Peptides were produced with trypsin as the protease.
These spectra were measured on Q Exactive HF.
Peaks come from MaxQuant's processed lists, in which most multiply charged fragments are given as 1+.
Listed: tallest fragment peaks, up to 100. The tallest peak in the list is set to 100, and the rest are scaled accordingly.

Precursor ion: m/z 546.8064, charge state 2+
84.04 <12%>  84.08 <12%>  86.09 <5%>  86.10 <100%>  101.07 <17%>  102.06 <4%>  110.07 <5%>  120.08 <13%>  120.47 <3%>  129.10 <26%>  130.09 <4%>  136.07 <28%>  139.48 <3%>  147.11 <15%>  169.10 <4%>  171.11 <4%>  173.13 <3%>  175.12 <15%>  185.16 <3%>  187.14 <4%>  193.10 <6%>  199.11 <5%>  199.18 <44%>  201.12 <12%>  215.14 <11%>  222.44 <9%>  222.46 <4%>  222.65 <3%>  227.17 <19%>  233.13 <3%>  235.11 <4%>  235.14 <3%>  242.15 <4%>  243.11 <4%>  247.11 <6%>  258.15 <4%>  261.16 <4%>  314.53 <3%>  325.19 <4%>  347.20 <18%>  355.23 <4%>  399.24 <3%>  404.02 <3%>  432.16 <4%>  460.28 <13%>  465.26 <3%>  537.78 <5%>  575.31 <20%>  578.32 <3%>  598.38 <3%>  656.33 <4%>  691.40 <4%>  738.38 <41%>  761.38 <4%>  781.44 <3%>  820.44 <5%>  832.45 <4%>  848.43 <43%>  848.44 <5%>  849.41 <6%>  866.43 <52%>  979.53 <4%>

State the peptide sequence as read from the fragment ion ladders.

In neutral form, the 2+ precursor at m/z 546.8064 has a mass of 1091.598 Da.

Here is the y series, read from the C-terminus and starting from water plus a proton (19.018):
y1 175.12: +156.10 = R
y3 347.20: +172.08 = possibly A + T
y4 460.28: +113.08 = L/I
y5 575.31: +115.03 = D
y6 738.38: +163.07 = Y
y7 866.43: +128.05 = Q
y8 979.53: +113.10 = L/I
Remainder from the last y ion to MH+: 113.08 = L/I

The b-ion series, read from the N-terminus, with a start of 1.007 (one proton):
b2 227.17: +226.16 = a mass that would fit L/I + L/I
b3 355.23: +128.06 = Q

From these steps alone: LLQYDL[172.08]R. L = Leu or Ile.

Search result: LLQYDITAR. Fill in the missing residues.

Gap 172.08 -> TA (172.085)
Its calculated mass is 1091.598 Da, and the precursor gives 1091.598.

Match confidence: confident
Peak labels: 84.04 is Imm-Q-NH3; 86.10 is Imm-L/I; 101.07 is Imm-Q; 136.07 is Imm-Y; 175.12 is y1; 187.14 is internal-IT-CO; 199.18 is a2; 215.14 is internal-IT; 227.17 is b2; 242.15 is internal-LQ; 347.20 is y3; 355.23 is b3; 460.28 is y4; 575.31 is y5; 738.38 is y6; 848.43 is y7-H2O; 849.41 is y7-NH3; 866.43 is y7; 979.53 is y8